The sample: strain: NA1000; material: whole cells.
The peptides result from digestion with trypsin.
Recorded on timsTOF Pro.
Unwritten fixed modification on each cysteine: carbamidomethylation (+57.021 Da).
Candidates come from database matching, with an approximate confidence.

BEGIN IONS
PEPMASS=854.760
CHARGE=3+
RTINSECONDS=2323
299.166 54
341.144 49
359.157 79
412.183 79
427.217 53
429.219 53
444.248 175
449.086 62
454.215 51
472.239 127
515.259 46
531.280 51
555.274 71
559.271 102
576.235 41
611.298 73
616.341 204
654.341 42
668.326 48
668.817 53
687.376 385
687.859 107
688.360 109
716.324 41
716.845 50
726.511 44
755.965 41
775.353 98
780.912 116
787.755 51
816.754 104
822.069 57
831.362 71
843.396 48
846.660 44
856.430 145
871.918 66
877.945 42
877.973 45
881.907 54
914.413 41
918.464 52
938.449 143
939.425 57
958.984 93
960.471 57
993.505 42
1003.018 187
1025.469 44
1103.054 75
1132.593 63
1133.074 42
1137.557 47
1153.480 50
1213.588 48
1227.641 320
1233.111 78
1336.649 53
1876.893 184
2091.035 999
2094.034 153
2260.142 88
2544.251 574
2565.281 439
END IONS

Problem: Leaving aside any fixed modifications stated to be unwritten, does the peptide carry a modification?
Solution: Modifications to report: none.

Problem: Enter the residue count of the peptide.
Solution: 24 residues in total.

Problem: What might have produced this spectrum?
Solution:
1. VSDGISSEDIGKFPSENIAEAIQR (confidence 99%)

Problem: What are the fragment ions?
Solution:
- b4-H2O, 341.144
- b4, 359.157
- a5, 444.248
- b5, 472.239
- a6, 531.280
- b6, 559.271
- y5, 616.341
- b13++, 668.326
- y6, 687.376
- y12++, 687.859
- y12++ iso1, 688.360
- b14++, 716.845
- b8, 775.353
- b17++, 881.907
- b18++, 938.449
- y17++, 958.984
- y18-H2O++, 993.505
- y11, 1227.641
- y19, 2091.035

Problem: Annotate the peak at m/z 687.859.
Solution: Ion: y12++. m/z: 687.859. Corresponds to the last 12 residues (FPSENIAEAIQR), charge 2+.

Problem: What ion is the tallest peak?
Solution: m/z 2091.035 is due to y19, that is, the last 19 residues (SSEDIGKFPSENIAEAIQR), charge 1+.

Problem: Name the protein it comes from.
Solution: TonB-dependent receptor (CCNA_00573, A0A0H3C423), residues 102 to 125.